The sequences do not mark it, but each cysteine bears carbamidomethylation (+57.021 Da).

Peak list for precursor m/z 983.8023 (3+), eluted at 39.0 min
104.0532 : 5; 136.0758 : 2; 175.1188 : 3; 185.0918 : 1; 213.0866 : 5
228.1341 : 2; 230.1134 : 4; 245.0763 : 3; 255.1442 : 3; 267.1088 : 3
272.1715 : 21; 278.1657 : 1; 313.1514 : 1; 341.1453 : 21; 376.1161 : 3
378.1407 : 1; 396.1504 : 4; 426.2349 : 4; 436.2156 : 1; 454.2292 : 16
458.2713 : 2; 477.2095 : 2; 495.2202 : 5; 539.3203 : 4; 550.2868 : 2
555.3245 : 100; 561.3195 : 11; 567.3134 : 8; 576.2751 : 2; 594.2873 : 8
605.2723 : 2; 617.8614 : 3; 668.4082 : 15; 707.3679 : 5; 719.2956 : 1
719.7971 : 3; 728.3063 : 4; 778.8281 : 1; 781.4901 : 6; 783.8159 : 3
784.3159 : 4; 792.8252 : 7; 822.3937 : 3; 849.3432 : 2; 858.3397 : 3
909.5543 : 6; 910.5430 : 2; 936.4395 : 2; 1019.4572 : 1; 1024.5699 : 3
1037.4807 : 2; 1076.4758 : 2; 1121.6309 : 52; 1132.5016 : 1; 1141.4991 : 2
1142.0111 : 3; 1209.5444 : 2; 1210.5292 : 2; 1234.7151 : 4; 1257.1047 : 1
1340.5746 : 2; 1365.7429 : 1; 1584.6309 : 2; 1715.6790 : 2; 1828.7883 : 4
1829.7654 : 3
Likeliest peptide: EHEVVLDNTGDMDEMLPDQLIPSVPR (99%)
Modified residues: none
Backbone bonds with an ion: 22 of 25
Source protein: Heat shock protein (BN1205_022700, A0A125YY58)
Residues: 10-35
Organism: Toxoplasma gondii
Labelled peaks: 175.1188 y1, 272.1715 y2, 458.2713 y4, 555.3245 y5, 278.1657 y5++, 668.4082 y6, 781.4901 y7, 909.5543 y8, 1024.5699 y9, 1121.6309 y10, 561.3195 y10++, 1234.7151 y11, 617.8614 y11++, 1365.7429 y12, 267.1088 b2, 396.1504 b3, 495.2202 b4, 594.2873 b5, 707.3679 b6, 822.3937 b7, 936.4395 b8, 1037.4807 b9, 1209.5444 b11, 605.2723 b11++, 1340.5746 b12, 728.3063 b13++, 1584.6309 b14, 792.8252 b14++, 1715.6790 b15, 858.3397 b15++, 1828.7883 b16, 1141.4991 b20++, 255.1442 y2-NH3, 378.1407 b3-H2O, 477.2095 b4-H2O, 576.2751 b5-H2O, 719.2956 b13-H2O++, 719.7971 b13-NH3++, 783.8159 b14-H2O++, 784.3159 b14-NH3++, 849.3432 b15-H2O++, 1132.5016 b20-H2O++, 185.0918 int. PS, 213.0866 int. PD, 245.0763 int. DE, 341.1453 int. PDQ, 376.1161 int. MDE, 454.2292 int. LPDQ, 567.3134 int. PDQLI, 104.0532 Imm-M

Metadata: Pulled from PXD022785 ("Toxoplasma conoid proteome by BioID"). The sample derives from Toxoplasma gondii RH. The study sought to identify conoid-associated proteins in Toxoplasma gondii tachyzoites by proximity biotinylation (BioID). Three apical bait proteins (SAS6L, RNG2, MORN3) were fused to the biotin ligase BirA*, and streptavidin-enriched proteins were compared with those from the untagged parental line by label-free spectral counting. Sample conditions: strain: RH Δku80 TATi; material: tachyzoites; treatment: biotin; dose: 150 µM; time: 24 h; medium: ED1 medium in human foreskin fibroblasts; extract: streptavidin pulldown. Protein cleavage by trypsin. The instrument was Q Exactive.